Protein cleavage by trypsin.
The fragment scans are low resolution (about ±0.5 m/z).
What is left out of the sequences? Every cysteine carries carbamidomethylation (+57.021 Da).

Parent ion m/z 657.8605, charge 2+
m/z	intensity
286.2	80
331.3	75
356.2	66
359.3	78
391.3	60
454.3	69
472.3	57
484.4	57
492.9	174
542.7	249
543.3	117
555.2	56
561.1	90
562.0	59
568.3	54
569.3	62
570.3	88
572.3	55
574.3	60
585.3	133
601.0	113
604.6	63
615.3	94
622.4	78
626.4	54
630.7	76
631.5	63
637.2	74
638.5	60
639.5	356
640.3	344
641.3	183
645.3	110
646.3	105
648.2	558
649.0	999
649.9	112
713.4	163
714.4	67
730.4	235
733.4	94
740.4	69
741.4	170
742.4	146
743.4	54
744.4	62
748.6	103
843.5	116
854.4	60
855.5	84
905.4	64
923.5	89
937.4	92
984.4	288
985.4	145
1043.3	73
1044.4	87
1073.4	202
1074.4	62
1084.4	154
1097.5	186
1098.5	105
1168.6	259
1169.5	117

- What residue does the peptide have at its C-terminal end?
  Lysine (K).

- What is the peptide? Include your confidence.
  RLSPTWNELAK
Posterior probability: 99%

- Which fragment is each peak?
  y3 at 331.3; b4 at 454.3; b8²⁺ at 492.9; b5 at 555.2; y5 at 574.3; parent-H2O²⁺ at 649.0; a6 at 713.4; b6 at 741.4; y7-H2O at 843.5; b7 at 855.5; b8 at 984.4; b8+i at 985.4; b9 at 1097.5; b9+i at 1098.5; b10 at 1168.6; b10+i at 1169.5

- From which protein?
  Thioredoxin domain-containing protein (A0A8W8N7I4), residues 57 to 67 (not unique: other genes encoding it, 1).

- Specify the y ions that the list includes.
  y3 and y5.

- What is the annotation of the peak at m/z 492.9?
  The identity of the m/z 492.9 peak is b8²⁺: the first 8 residues (RLSPTWNE), charge 2+.